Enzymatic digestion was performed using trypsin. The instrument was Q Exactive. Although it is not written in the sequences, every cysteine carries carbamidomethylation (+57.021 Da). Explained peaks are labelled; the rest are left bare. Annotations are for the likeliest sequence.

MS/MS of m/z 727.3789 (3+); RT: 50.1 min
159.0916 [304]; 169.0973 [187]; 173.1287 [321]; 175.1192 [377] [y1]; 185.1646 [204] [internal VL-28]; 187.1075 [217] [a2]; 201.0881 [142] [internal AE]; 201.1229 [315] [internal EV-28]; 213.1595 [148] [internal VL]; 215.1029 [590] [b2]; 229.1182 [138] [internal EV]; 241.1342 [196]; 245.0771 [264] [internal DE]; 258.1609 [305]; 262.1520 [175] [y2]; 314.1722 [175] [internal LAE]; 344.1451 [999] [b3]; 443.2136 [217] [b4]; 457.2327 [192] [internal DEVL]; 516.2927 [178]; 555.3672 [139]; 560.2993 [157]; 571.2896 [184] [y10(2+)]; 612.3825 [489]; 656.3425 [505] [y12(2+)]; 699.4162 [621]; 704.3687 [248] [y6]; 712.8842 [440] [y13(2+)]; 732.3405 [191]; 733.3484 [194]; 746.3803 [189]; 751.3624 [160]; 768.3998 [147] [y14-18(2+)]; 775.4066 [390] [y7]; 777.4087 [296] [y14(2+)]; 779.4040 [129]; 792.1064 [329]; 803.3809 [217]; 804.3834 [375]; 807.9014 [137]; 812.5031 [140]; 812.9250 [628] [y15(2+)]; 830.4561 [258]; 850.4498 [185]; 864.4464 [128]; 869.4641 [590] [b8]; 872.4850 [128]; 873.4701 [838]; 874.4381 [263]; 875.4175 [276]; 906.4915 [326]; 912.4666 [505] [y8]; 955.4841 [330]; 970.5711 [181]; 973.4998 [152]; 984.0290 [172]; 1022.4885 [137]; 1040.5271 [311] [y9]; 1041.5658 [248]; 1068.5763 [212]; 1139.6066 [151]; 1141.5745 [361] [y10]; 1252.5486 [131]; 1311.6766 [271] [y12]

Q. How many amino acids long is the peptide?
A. A total of 20 residues.

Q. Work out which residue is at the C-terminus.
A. Arginine (R).

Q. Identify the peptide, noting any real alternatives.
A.
1. VDEVLAELGLTQHANTQVSR | 99%

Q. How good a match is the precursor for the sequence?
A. The computed m/z is 727.3817; the error is therefore -3.9 ppm.

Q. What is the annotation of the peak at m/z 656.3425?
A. The peak at m/z 656.3425 belongs to y12(2+), i.e. the last 12 residues (GLTQHANTQVSR), charge 2+.

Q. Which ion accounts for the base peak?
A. The signal at m/z 344.1451 corresponds to b3, namely the first 3 residues (VDE), charge 1+.